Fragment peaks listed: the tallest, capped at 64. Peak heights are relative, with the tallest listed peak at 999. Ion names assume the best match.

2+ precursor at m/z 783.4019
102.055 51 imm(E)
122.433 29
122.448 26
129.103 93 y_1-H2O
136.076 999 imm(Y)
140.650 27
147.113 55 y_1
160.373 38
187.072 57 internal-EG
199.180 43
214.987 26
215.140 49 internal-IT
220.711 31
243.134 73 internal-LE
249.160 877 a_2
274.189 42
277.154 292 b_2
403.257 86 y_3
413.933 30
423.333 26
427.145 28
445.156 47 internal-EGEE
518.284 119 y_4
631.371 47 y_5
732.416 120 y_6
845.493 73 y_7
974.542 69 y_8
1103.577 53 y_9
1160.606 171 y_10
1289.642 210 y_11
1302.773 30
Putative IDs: {"YLEGEEITIDE(+14.02)LK": "85%"}
Modified residues: methylation on E11; Chemical formula: C70H112N14O26; Mass error: +1.3 ppm; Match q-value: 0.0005; Source protein: Elongation factor G (fusA, P80868); Location: 229-241; Residues the ladder does not order: Y1-L2, E11-L12

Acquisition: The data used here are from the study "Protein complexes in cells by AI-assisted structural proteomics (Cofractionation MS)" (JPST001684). The sample originates from Bacillus subtilis subsp. subtilis str. 168. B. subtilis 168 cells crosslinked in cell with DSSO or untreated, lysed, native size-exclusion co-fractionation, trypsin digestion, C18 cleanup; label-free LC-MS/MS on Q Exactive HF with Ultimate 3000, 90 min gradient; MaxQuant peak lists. Recorded for this sample: strain: 168. The protease here was trypsin.